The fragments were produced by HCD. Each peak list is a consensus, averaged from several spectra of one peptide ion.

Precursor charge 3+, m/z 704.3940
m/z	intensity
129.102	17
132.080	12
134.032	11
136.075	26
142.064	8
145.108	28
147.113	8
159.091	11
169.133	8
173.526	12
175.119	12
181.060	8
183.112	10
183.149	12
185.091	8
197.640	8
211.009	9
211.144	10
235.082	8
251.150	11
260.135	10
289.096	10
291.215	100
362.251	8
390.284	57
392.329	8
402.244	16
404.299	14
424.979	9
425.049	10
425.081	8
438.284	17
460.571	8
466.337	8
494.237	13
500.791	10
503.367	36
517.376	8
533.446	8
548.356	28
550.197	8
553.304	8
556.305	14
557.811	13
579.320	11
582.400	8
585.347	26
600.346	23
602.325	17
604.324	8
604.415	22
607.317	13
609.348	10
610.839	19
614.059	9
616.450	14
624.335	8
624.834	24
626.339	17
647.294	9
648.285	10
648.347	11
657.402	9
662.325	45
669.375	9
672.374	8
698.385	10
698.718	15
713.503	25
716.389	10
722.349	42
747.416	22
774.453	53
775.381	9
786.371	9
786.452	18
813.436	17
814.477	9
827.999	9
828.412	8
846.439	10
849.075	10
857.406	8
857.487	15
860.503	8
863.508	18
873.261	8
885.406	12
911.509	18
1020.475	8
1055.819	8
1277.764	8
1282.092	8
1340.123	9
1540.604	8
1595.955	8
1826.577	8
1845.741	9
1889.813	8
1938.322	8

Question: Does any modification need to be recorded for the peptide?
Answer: Yes. Reportable: an iTRAQ 4-plex tag on the N-terminus and an iTRAQ 4-plex tag on K15.

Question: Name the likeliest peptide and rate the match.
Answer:
* (itraq4)-DILNFLHNHMQTIVK(itraq4), 99%

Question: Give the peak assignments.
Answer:
- 145.108: whole tag
- 260.135: b1
- 291.215: y1
- 390.284: y2
- 500.791: y7^2+
- 503.367: y3
- 556.305: b8^2+
- 557.811: y8^2+
- 600.346: b4
- 604.415: y4
- 624.834: b9^2+
- 626.339: y9^2+
- 698.385: precursor-H2O^3+
- 698.718: precursor-NH3^3+
- 747.416: b5
- 813.436: y12^2+
- 860.503: b6
- 863.508: y6

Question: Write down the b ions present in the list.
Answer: b1, b4, b5, b6, b8 and b9.